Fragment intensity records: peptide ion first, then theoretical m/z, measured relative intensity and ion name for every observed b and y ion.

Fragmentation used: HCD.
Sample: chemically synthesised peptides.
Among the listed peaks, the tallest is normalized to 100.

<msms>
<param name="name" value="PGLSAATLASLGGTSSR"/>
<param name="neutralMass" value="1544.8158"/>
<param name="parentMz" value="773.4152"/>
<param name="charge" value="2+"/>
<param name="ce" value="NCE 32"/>
<MZ>155.0815 175.1190 262.1510 268.1656 349.1830 355.1976 426.2347 450.2307 497.2718 507.2521 564.2736 598.3195 677.3577 711.4036 764.3897 782.4407 835.4268 948.5109 1049.5586 1120.5957 1191.6328 1278.6648 1391.7489 1448.7704</MZ>
<intensity>73 11 3 50 4 33 32 3 28 9 42 14 22 6 79 6 100 54 91 70 38 46 4 10</intensity>
<annotation>"b2" "y1" "y2" "b3" "y3" "b4" "b5" "y4" "b6" "y5" "y6" "b7" "y7" "b8" "y8" "b9" "y9" "y10" "y11" "y12" "y13" "y14" "y15" "y16"</annotation>
</msms>

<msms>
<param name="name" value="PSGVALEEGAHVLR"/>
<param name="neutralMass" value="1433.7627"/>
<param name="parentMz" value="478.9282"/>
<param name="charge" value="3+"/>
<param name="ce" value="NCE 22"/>
<MZ>175.1190 185.0921 242.1135 262.6688 288.2030 298.1874 326.6981 341.1819 387.2714 391.2194 412.2191 455.7407 512.2827 524.3303 524.7565 547.8013 574.2908 597.3355 625.8462 652.3889 654.3457 669.3622 781.4315 783.3883 910.4741 911.4469</MZ>
<intensity>9 25 8 7 5 3 9 16 8 16 14 14 20 12 4 59 7 7 80 19 7 100 9 4 7 4</intensity>
<annotation>"y1" "b2" "b3" "y4++" "y2" "y5++" "y6++" "b4" "y3" "y7++" "b5" "y8++" "y9++" "y4" "b11++" "y10++" "b12++" "y11++" "y12++" "y6" "b7" "y13++" "y7" "b8" "y8" "b10"</annotation>
</msms>

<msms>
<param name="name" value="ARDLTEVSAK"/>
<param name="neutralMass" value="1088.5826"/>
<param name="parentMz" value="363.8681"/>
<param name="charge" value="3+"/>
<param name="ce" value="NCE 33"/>
<MZ>147.1128 172.0899 218.1499 228.1455 279.1557 305.1819 343.1725 404.2504 456.2565 533.2930 557.3042 634.3406 686.3468</MZ>
<intensity>61 4 35 10 4 68 100 33 44 19 14 3 23</intensity>
<annotation>"y1" "b3++" "y2" "b2" "b5++" "y3" "b3" "y4" "b4" "y5" "b5" "y6" "b6"</annotation>
</msms>

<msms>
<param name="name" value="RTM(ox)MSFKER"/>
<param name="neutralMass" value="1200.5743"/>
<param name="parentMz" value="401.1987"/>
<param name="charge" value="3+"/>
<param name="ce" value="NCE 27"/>
<MZ>175.1190 203.0994 216.6319 258.1561 290.1661 304.1616 312.1356 333.6821 405.1915 432.2565 514.2386 523.2439 536.2319 579.3250 623.2640 666.3569 770.3324 797.3975</MZ>
<intensity>99 25 8 13 31 46 19 18 74 100 14 9 19 83 32 65 13 8</intensity>
<annotation>"y1" "b3++" "y3++" "b2" "y4++" "y2" "b5++" "y5++" "b3" "y3" "b8++" "y8++" "b4" "y4" "b5" "y5" "b6" "y6"</annotation>
</msms>

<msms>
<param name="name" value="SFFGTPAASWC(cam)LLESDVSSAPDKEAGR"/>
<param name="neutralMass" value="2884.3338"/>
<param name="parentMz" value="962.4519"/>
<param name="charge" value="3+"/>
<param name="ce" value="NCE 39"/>
<MZ>175.1190 232.1404 235.1077 303.1775 386.7010 432.2201 560.3151 675.3420 772.3948 843.4319 930.4639 1017.4960 1116.5643 1231.5913 1318.6233 1447.6659 1560.7500 1673.8341</MZ>
<intensity>49 11 52 34 15 16 100 9 57 16 22 50 40 14 31 33 16 7</intensity>
<annotation>"y1" "y2" "b2" "y3" "y7++" "y4" "y5" "y6" "y7" "y8" "y9" "y10" "y11" "y12" "y13" "y14" "y15" "y16"</annotation>
</msms>

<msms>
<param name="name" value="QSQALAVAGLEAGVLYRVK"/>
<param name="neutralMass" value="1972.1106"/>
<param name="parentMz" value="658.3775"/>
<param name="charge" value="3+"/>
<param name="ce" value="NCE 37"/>
<MZ>147.1128 216.0979 344.1565 402.2823 453.2820 528.2776 565.3456 574.3453 599.3148 602.8561 638.3746 678.4297 698.3832 723.4274 777.4981 826.4418 834.5196 905.5567 1034.5994 1147.6833 1204.7048 1275.7419 1374.8103</MZ>
<intensity>24 22 12 16 9 9 37 7 11 14 20 65 12 12 24 11 100 99 69 12 48 50 9</intensity>
<annotation>"y1" "b2" "b3" "y3" "y8++" "b5" "y4" "y10++" "b6" "y11++" "y12++" "y5" "b7" "y14++" "y6" "b9" "y7" "y8" "y9" "y10" "y11" "y12" "y13"</annotation>
</msms>

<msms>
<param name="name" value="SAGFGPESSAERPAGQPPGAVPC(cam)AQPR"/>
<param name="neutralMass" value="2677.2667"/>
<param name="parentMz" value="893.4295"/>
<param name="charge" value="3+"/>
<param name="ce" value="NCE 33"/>
<MZ>159.0764 175.1190 216.0979 272.1717 363.1663 364.6790 400.2303 420.1878 471.2674 526.7689 575.2953 631.2980 639.3246 672.8126 728.3508 765.3526 827.4193 829.9308 898.4564 929.9707 955.4778 973.4867 1017.0027 1052.5305 1081.5240 1130.0504 1149.5834 1158.5612 1260.6061 1334.6633 1502.7533 1529.6979</MZ>
<intensity>21 8 44 10 4 11 3 5 5 16 100 7 3 4 79 5 13 6 6 12 15 19 26 49 6 41 38 35 6 6 15 16</intensity>
<annotation>"b2" "y1" "b3" "y2" "b4" "y6++" "y3" "b5" "y4" "y10++" "y11++" "y5" "y12++" "b14++" "y6" "b16++" "y7" "y16++" "y8" "y18++" "y9" "y19++" "y20++" "y10" "y21++" "y22++" "y11" "y23++" "y25++" "y13" "y15" "b16"</annotation>
</msms>